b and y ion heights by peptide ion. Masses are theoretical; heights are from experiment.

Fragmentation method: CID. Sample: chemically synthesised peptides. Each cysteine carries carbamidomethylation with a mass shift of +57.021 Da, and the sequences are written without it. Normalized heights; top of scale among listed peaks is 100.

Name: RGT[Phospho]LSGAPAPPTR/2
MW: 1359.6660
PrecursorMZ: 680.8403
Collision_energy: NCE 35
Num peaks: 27
214.130 5 b2
276.167 1 y2
326.644 1 b6++
373.219 2 y3
395.144 11 b3
410.689 44 b8++
446.208 3 b9++
470.272 82 y4
494.734 2 b10++
508.228 7 b4
541.309 6 y5
543.261 1 b11++
574.279 3 y11++
593.784 2 b12++
595.260 12 b5
602.790 2 y12++
638.362 57 y6
652.281 21 b6
709.399 16 y7
723.319 39 b7
766.421 31 y8
853.453 39 y9
891.408 57 b9
966.537 100 y10
988.461 1 b10
1147.551 4 y11
1204.572 3 y12

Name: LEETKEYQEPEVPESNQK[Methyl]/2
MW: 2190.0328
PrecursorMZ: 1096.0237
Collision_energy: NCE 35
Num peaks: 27
372.177 1 b3
403.230 1 y3
473.224 2 b4
490.262 9 y4
601.319 3 b5
619.305 2 y5
716.357 68 y6
730.362 10 b6
815.426 11 y7
859.915 5 y14++
893.425 9 b7
894.912 2 b15++
910.439 13 y15++
944.468 2 y8
974.960 10 y16++
1021.484 13 b8
1039.482 1 y17++
1041.521 100 y9
1150.526 35 b9
1170.564 23 y10
1298.622 11 y11
1376.622 7 b11
1461.686 25 y12
1475.690 44 b12
1572.743 3 b13
1590.728 15 y13
1701.785 4 b14

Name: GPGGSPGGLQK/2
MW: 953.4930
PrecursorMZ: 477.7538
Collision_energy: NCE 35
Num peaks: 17
147.113 2 y1
155.081 6 b2
212.103 6 b3
269.124 7 b4
275.171 5 y2
300.179 2 y6++
356.156 22 b5
445.277 2 y4
449.243 23 y10++
453.209 2 b6
502.298 5 y5
599.351 100 y6
680.336 2 b9
686.383 19 y7
743.405 11 y8
800.426 40 y9
808.395 5 b10